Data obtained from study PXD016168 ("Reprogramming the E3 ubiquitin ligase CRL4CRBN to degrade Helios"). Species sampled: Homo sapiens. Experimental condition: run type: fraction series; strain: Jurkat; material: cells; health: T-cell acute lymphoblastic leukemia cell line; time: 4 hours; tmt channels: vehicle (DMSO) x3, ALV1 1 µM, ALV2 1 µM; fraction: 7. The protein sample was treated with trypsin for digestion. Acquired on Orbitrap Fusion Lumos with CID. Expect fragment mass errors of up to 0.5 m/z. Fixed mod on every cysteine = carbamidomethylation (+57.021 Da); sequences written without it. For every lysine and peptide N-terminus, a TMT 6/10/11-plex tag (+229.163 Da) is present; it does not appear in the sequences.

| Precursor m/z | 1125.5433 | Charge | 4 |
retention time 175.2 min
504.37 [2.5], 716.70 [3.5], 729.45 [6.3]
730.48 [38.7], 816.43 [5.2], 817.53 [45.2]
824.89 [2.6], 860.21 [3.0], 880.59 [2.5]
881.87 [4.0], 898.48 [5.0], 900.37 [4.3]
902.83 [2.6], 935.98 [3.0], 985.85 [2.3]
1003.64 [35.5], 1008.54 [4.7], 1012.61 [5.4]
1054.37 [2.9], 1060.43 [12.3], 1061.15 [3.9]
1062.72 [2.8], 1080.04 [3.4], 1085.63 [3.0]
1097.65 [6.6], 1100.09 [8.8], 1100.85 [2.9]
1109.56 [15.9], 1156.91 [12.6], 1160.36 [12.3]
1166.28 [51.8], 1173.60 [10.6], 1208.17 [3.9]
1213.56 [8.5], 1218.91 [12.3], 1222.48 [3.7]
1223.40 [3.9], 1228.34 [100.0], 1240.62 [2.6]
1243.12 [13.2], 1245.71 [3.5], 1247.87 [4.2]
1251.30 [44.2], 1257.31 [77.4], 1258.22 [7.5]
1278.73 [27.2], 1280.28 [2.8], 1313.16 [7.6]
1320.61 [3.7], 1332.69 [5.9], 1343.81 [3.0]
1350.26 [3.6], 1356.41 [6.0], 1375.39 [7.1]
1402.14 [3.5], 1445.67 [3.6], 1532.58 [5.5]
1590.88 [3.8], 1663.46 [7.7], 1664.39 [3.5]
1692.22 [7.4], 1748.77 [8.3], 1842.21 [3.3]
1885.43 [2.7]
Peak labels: 504.37 [y2], 730.48 [y4], 817.53 [y5], 898.48 [b13 2+], 1003.64 [y6], 1060.43 [b26 3+], 1109.56 [b27 3+], 1160.36 [b29-H2O 3+], 1166.28 [b29 3+], 1173.60 [y8], 1228.34 [b30 3+], 1243.12 [b19 2+], 1247.87 [y20 2+], 1257.31 [b31 3+], 1278.73 [b20 2+], 1320.61 [y9], 1332.69 [b9], 1402.14 [b22 2+], 1445.67 [b23 2+], 1692.22 [b28 2+], 1748.77 [b29 2+], 1885.43 [b31 2+]
ID: YTHNDAIQCVSYNPITHQLASCSSSDFGLWSPEQK
Est. probability: 0.99
Formula: C191[13C]8H298N50[15N]2O63S2 | Precursor mass error: +1.7 ppm | Intensity explained: 67% | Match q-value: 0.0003 | Protein: Intraflagellar transport protein 122 homolog (IFT122, Q9HBG6) | Location: 90-124 | Observed mass: 4498.144 Da